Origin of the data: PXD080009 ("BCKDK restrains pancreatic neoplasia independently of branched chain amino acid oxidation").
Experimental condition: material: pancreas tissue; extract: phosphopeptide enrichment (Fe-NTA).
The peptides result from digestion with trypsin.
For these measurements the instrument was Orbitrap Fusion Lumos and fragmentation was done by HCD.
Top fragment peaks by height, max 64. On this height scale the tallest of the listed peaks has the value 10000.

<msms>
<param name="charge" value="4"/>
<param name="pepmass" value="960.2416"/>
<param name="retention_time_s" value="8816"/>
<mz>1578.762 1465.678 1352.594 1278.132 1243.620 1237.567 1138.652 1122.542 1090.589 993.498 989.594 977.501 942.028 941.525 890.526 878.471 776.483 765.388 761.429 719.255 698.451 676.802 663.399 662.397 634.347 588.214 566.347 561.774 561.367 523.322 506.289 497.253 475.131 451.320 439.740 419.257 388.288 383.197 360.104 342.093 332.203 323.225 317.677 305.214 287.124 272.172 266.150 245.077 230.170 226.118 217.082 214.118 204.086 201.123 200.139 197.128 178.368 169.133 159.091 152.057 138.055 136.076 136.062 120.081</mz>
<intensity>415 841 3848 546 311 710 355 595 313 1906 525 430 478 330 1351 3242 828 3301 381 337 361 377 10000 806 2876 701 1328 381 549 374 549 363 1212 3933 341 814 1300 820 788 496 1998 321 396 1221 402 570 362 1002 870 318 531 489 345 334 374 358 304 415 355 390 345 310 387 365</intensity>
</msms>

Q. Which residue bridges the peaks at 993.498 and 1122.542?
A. Observed 129.044, residue mass 129.043, matched to glutamate (E).

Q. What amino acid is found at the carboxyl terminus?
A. K = lysine.

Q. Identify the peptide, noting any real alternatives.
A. [TMTpro]-NSQMLDEDDILSEMQK[TMTpro]S[Phospho]PVVNLPDK[TMTpro] (90%); [TMTpro]-NSQMLDEDDILS[Phospho]EMQK[TMTpro]SPVVNLPDK[TMTpro] (5%)
Too few site-determining ions to place the modification firmly.

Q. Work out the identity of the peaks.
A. 169.133 -> internal PV-CO, 197.128 -> internal PV, 201.123 -> internal LS, 214.118 -> internal VN, 217.082 -> internal SE, 245.077 -> internal DE, 305.214 -> tag ion, 332.203 -> y3++, 342.093 -> internal DED-H2O, 360.104 -> internal DED, 419.257 -> b1, 451.320 -> y1, 475.131 -> internal DEDD, 506.289 -> b2, 523.322 -> internal PVVNL, 561.367 -> internal QK[TMTpro], 566.347 -> y2, 634.347 -> b3, 663.399 -> y3, 765.388 -> b4, 776.483 -> y4, 878.471 -> b5, 890.526 -> y5, 989.594 -> y6, 993.498 -> b6, 1122.542 -> b7, 1237.567 -> b8, 1243.620 -> b16++, 1278.132 -> b17-H3PO4++, 1352.594 -> b9, 1465.678 -> b10, 1578.762 -> b11

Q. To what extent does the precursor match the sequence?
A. By calculation the m/z is 960.2423, which means an error of -0.7 ppm.

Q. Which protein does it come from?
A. Aprataxin and PNK-like factor (Aplf, Q9D842), residues 115 to 139.